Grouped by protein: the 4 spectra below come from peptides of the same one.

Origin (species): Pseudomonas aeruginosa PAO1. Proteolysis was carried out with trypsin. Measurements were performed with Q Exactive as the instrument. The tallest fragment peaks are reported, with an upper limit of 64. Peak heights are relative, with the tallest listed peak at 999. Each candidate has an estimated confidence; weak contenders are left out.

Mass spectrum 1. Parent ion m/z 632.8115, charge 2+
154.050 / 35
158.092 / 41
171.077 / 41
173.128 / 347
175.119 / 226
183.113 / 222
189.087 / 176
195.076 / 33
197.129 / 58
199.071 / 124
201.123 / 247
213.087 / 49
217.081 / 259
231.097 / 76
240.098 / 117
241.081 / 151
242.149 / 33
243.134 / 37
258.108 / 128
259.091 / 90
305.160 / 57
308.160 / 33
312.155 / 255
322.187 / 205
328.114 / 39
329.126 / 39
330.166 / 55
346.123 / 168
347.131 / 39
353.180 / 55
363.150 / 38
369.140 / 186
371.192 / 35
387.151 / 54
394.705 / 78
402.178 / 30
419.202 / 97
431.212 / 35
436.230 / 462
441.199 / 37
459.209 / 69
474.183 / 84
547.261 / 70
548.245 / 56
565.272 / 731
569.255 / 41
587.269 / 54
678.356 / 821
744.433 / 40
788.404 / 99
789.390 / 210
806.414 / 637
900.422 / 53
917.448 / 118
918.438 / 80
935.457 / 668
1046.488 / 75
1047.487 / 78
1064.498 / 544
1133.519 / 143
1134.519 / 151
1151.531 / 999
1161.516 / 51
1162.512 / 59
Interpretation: ISEEQLENFR
Estimated confidence: near certain, 99%
Fragment ions:
154.050 / 35 <unassigned>
158.092 / 41 <y1-NH3>
171.077 / 41 <unassigned>
173.128 / 347 <a2>
175.119 / 226 <y1>
183.113 / 222 <b2-H2O>
189.087 / 176 <SE-CO internal>
195.076 / 33 <unassigned>
197.129 / 58 <unassigned>
199.071 / 124 <SE-H2O internal>
201.123 / 247 <b2>
213.087 / 49 <unassigned>
217.081 / 259 <SE internal>
231.097 / 76 <EE-CO internal>
240.098 / 117 <EQ-H2O internal>
241.081 / 151 <EE-H2O internal>
242.149 / 33 <QL internal>
243.134 / 37 <LE internal>
258.108 / 128 <EQ internal>
259.091 / 90 <EE internal>
305.160 / 57 <y2-NH3>
308.160 / 33 <unassigned>
312.155 / 255 <b3-H2O>
322.187 / 205 <y2>
328.114 / 39 <SEE-H2O internal>
329.126 / 39 <unassigned>
330.166 / 55 <b3>
346.123 / 168 <SEE internal>
347.131 / 39 <unassigned>
353.180 / 55 <EQL-H2O internal>
363.150 / 38 <unassigned>
369.140 / 186 <EEQ-H2O internal>
371.192 / 35 <EQL internal>
387.151 / 54 <EEQ internal>
394.705 / 78 <y6-H2O 2+>
402.178 / 30 <unassigned>
419.202 / 97 <y3-NH3>
431.212 / 35 <a4>
436.230 / 462 <y3>
441.199 / 37 <b4-H2O>
459.209 / 69 <b4>
474.183 / 84 <SEEQ internal>
547.261 / 70 <y4-H2O>
548.245 / 56 <y4-NH3>
565.272 / 731 <y4>
569.255 / 41 <b5-H2O>
587.269 / 54 <b5>
678.356 / 821 <y5>
744.433 / 40 <unassigned>
788.404 / 99 <y6-H2O>
789.390 / 210 <y6-NH3>
806.414 / 637 <y6>
900.422 / 53 <unassigned>
917.448 / 118 <y7-H2O>
918.438 / 80 <y7-NH3>
935.457 / 668 <y7>
1046.488 / 75 <y8-H2O>
1047.487 / 78 <y8-H2O M+1>
1064.498 / 544 <y8>
1133.519 / 143 <y9-H2O>
1134.519 / 151 <y9-H2O M+1>
1151.531 / 999 <y9>
1161.516 / 51 <unassigned>
1162.512 / 59 <unassigned>

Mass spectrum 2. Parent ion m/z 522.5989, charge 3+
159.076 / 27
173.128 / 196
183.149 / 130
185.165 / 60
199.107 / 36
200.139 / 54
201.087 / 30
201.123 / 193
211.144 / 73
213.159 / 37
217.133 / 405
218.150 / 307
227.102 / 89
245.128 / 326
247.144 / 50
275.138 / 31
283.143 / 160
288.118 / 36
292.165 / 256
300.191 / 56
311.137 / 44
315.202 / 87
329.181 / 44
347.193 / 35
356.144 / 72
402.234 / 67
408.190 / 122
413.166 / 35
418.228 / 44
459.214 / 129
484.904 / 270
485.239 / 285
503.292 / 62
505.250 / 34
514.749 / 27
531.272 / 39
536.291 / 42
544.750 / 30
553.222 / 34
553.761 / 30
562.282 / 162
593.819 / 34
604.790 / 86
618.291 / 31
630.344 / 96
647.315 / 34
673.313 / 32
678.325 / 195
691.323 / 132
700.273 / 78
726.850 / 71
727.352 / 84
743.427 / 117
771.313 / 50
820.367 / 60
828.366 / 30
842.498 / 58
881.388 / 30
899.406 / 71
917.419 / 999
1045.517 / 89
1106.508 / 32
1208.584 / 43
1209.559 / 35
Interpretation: LPFYKPEEGSAEAK
Estimated confidence: near certain, 99%
Fragment ions:
159.076 / 27 <SA internal>
173.128 / 196 <unassigned>
183.149 / 130 <a2>
185.165 / 60 <unassigned>
199.107 / 36 <PE-CO internal>
200.139 / 54 <y2-H2O>
201.087 / 30 <AE internal>
201.123 / 193 <y2-NH3>
211.144 / 73 <b2>
213.159 / 37 <unassigned>
217.133 / 405 <PF-CO internal>
218.150 / 307 <y2>
227.102 / 89 <PE internal>
245.128 / 326 <PF internal>
247.144 / 50 <unassigned>
275.138 / 31 <unassigned>
283.143 / 160 <FY-CO internal>
288.118 / 36 <SAE internal>
292.165 / 256 <YK internal>
300.191 / 56 <unassigned>
311.137 / 44 <FY internal>
315.202 / 87 <unassigned>
329.181 / 44 <y3-H2O>
347.193 / 35 <y3>
356.144 / 72 <PEE internal>
402.234 / 67 <unassigned>
408.190 / 122 <PFY internal>
413.166 / 35 <PEEG internal>
418.228 / 44 <y4>
459.214 / 129 <y9 2+>
484.904 / 270 <y13 3+>
485.239 / 285 <y13 3+ M+1>
503.292 / 62 <unassigned>
505.250 / 34 <unassigned>
514.749 / 27 <y10-NH3 2+>
531.272 / 39 <b9 2+>
536.291 / 42 <unassigned>
544.750 / 30 <unassigned>
553.222 / 34 <unassigned>
553.761 / 30 <unassigned>
562.282 / 162 <y6>
593.819 / 34 <unassigned>
604.790 / 86 <y11 2+>
618.291 / 31 <unassigned>
630.344 / 96 <unassigned>
647.315 / 34 <unassigned>
673.313 / 32 <y7-H2O>
678.325 / 195 <y12 2+>
691.323 / 132 <y7>
700.273 / 78 <unassigned>
726.850 / 71 <y13 2+>
727.352 / 84 <y13 2+ M+1>
743.427 / 117 <unassigned>
771.313 / 50 <unassigned>
820.367 / 60 <y8>
828.366 / 30 <unassigned>
842.498 / 58 <unassigned>
881.388 / 30 <unassigned>
899.406 / 71 <y9-H2O>
917.419 / 999 <y9>
1045.517 / 89 <y10>
1106.508 / 32 <unassigned>
1208.584 / 43 <y11>
1209.559 / 35 <unassigned>

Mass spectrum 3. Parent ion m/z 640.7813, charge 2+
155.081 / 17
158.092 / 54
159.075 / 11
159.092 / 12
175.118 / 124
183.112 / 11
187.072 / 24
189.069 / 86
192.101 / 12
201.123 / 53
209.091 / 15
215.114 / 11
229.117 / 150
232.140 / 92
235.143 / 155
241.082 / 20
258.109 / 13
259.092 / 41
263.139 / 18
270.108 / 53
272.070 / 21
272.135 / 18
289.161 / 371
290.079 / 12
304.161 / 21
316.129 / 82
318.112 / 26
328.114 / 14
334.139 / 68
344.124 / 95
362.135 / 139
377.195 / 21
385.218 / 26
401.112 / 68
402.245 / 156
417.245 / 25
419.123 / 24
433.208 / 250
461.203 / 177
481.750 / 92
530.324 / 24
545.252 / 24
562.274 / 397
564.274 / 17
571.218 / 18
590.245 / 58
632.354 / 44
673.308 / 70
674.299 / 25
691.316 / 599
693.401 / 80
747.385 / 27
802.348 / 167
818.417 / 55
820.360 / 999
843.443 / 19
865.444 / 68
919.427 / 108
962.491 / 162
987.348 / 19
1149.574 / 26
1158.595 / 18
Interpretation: (-17.03)-QSYVEEC(+57.02)LGGR
Estimated confidence: near certain, 99%
Fragment ions:
155.081 / 17 <unassigned>
158.092 / 54 <y1-NH3>
159.075 / 11 <unassigned>
159.092 / 12 <unassigned>
175.118 / 124 <y1>
183.112 / 11 <unassigned>
187.072 / 24 <unassigned>
189.069 / 86 <unassigned>
192.101 / 12 <unassigned>
201.123 / 53 <VE-CO internal>
209.091 / 15 <unassigned>
215.114 / 11 <y2-NH3>
229.117 / 150 <VE internal>
232.140 / 92 <y2>
235.143 / 155 <YV-CO internal>
241.082 / 20 <EE-H2O internal>
258.109 / 13 <unassigned>
259.092 / 41 <EE internal>
263.139 / 18 <YV internal>
270.108 / 53 <unassigned>
272.070 / 21 <EC(+57.02)-H2O internal>
272.135 / 18 <y3-NH3>
289.161 / 371 <y3>
290.079 / 12 <EC(+57.02) internal>
304.161 / 21 <unassigned>
316.129 / 82 <unassigned>
318.112 / 26 <unassigned>
328.114 / 14 <unassigned>
334.139 / 68 <a3>
344.124 / 95 <b3-H2O>
362.135 / 139 <b3>
377.195 / 21 <unassigned>
385.218 / 26 <y4-NH3>
401.112 / 68 <EEC(+57.02)-H2O internal>
402.245 / 156 <y4>
417.245 / 25 <unassigned>
419.123 / 24 <EEC(+57.02) internal>
433.208 / 250 <a4>
461.203 / 177 <b4>
481.750 / 92 <unassigned>
530.324 / 24 <unassigned>
545.252 / 24 <y5-NH3>
562.274 / 397 <y5>
564.274 / 17 <unassigned>
571.218 / 18 <unassigned>
590.245 / 58 <b5>
632.354 / 44 <unassigned>
673.308 / 70 <y6-H2O>
674.299 / 25 <unassigned>
691.316 / 599 <y6>
693.401 / 80 <unassigned>
747.385 / 27 <unassigned>
802.348 / 167 <y7-H2O>
818.417 / 55 <unassigned>
820.360 / 999 <y7>
843.443 / 19 <unassigned>
865.444 / 68 <unassigned>
919.427 / 108 <y8>
962.491 / 162 <unassigned>
987.348 / 19 <unassigned>
1149.574 / 26 <unassigned>
1158.595 / 18 <unassigned>
Likely also present: MGEPGDYLIER, 2+, precursor 640.30. Ions: 189.069: b2, 304.161: y2, 318.112: b3, 417.245: y3, 865.444: y7, 962.491: y8

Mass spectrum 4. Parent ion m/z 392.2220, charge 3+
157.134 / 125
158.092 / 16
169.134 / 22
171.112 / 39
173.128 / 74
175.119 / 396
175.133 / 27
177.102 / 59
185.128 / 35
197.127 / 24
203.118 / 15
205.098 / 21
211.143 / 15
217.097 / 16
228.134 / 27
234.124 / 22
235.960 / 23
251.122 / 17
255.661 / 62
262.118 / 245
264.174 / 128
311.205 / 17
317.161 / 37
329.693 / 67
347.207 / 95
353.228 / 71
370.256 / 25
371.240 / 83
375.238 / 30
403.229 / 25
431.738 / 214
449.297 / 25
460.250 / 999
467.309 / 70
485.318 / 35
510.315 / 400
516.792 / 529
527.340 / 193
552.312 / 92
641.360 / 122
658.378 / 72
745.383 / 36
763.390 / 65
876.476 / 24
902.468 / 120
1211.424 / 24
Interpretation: AALGGFMPVRR
Estimated confidence: near certain, 99%
Fragment ions:
157.134 / 125 <AL-CO internal>
158.092 / 16 <y1-NH3>
169.134 / 22 <PV-CO internal>
171.112 / 39 <LG internal>
173.128 / 74 <unassigned>
175.119 / 396 <y1>
175.133 / 27 <unassigned>
177.102 / 59 <GF-CO internal>
185.128 / 35 <AL internal>
197.127 / 24 <PV internal>
203.118 / 15 <unassigned>
205.098 / 21 <GF internal>
211.143 / 15 <unassigned>
217.097 / 16 <unassigned>
228.134 / 27 <LGG internal>
234.124 / 22 <unassigned>
235.960 / 23 <unassigned>
251.122 / 17 <unassigned>
255.661 / 62 <y4-NH3 2+>
262.118 / 245 <GGF internal>
264.174 / 128 <y4 2+>
311.205 / 17 <unassigned>
317.161 / 37 <unassigned>
329.693 / 67 <y5 2+>
347.207 / 95 <unassigned>
353.228 / 71 <PVR internal>
370.256 / 25 <unassigned>
371.240 / 83 <unassigned>
375.238 / 30 <unassigned>
403.229 / 25 <y6 2+>
431.738 / 214 <y7 2+>
449.297 / 25 <unassigned>
460.250 / 999 <y8 2+>
467.309 / 70 <unassigned>
485.318 / 35 <unassigned>
510.315 / 400 <y4-NH3>
516.792 / 529 <y9 2+>
527.340 / 193 <y4>
552.312 / 92 <y10 2+>
641.360 / 122 <y5-NH3>
658.378 / 72 <y5>
745.383 / 36 <unassigned>
763.390 / 65 <unassigned>
876.476 / 24 <unassigned>
902.468 / 120 <y8-NH3>
1211.424 / 24 <unassigned>

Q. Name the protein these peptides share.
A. Pyruvate dehydrogenase E1 component (aceE, Q59637).

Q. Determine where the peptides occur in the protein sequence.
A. ISEEQLENFR (152-161), LPFYKPEEGSAEAK (430-443), AALGGFMPVRR (450-460), QSYVEECLGGR (779-789).

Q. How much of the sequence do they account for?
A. The protein has 882 residues and they cover 46 of them (5%).